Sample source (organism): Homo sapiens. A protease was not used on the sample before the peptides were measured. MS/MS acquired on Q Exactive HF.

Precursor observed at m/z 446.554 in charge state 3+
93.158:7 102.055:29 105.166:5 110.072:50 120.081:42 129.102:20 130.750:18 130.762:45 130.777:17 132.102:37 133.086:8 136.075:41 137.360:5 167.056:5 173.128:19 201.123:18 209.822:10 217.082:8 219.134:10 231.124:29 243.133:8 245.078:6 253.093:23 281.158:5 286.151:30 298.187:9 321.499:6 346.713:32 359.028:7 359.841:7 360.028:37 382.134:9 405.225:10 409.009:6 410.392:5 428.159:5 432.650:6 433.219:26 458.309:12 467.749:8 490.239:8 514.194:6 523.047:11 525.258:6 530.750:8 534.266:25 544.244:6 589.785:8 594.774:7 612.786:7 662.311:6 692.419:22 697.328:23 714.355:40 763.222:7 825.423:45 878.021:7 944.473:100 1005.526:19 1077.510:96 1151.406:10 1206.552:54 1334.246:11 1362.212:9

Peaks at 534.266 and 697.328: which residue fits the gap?
Difference 163.062, in line with tyrosine (Y) (residue mass 163.063).

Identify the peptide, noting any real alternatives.
REFTYKHDEL
Certainty: 99%

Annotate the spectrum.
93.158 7 unknown
102.055 29 Imm-E
105.166 5 unknown
110.072 50 Imm-H
120.081 42 Imm-F
129.102 20 unknown
130.750 18 unknown
130.762 45 unknown
130.777 17 unknown
132.102 37 y1
133.086 8 unknown
136.075 41 Imm-Y
137.360 5 unknown
167.056 5 unknown
173.128 19 unknown
201.123 18 unknown
209.822 10 unknown
217.082 8 internal DE-28
219.134 10 unknown
231.124 29 unknown
243.133 8 y2-18
245.078 6 internal DE
253.093 23 internal HD
281.158 5 unknown
286.151 30 b2
298.187 9 unknown
321.499 6 unknown
346.713 32 unknown
359.028 7 unknown
359.841 7 unknown
360.028 37 unknown
382.134 9 internal HDE
405.225 10 a3
409.009 6 unknown
410.392 5 unknown
428.159 5 unknown
432.650 6 unknown
433.219 26 b3
458.309 12 unknown
467.749 8 unknown
490.239 8 unknown
514.194 6 unknown
523.047 11 unknown
525.258 6 unknown
530.750 8 b8-17^2
534.266 25 b4
544.244 6 unknown
589.785 8 unknown
594.774 7 b9-18^2
612.786 7 unknown
662.311 6 unknown
692.419 22 unknown
697.328 23 b5
714.355 40 unknown
763.222 7 unknown
825.423 45 b6
878.021 7 unknown
944.473 100 b7-18
1005.526 19 unknown
1077.510 96 b8
1151.406 10 unknown
1206.552 54 b9
1334.246 11 unknown
1362.212 9 unknown

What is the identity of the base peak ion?
The m/z 944.473 peak is b7-18, meaning the first 7 residues (REFTYKH), charge 1+ after loss of water.

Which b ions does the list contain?
b2, b3, b4, b5, b6, b8 and b9.